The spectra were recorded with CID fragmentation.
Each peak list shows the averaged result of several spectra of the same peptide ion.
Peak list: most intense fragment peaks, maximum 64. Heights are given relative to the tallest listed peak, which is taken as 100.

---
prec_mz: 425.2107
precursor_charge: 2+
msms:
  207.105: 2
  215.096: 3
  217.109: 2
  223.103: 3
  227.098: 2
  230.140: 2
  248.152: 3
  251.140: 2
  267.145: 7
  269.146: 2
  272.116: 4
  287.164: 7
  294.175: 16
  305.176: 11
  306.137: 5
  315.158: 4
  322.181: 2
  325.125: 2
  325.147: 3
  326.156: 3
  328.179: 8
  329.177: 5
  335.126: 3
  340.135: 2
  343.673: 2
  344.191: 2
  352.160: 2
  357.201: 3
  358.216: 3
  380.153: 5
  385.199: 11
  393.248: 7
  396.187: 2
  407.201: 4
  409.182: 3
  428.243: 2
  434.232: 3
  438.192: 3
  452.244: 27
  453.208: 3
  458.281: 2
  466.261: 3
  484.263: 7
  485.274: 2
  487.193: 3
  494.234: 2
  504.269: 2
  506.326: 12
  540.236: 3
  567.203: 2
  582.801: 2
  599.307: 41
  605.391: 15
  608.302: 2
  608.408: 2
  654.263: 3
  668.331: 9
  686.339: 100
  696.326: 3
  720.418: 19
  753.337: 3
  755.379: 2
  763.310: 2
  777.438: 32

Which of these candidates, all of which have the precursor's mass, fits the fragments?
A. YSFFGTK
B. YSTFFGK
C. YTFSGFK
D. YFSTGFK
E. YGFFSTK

Candidate A. Matches among the b and y ions: 6 for A, 4 for B, 3 for C, 4 for D and 4 for E.

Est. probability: 0.99
What each peak is:
- 223.103: a2
- 248.152: y2
- 287.164: y3-H2O
- 305.176: y3
- 306.137: internal FGT
- 343.673: y6++
- 352.160: internal FFG
- 380.153: b3-H2O
- 434.232: y4-H2O
- 452.244: y4
- 453.208: internal FFGT
- 599.307: y5
- 668.331: y6-H2O
- 686.339: y6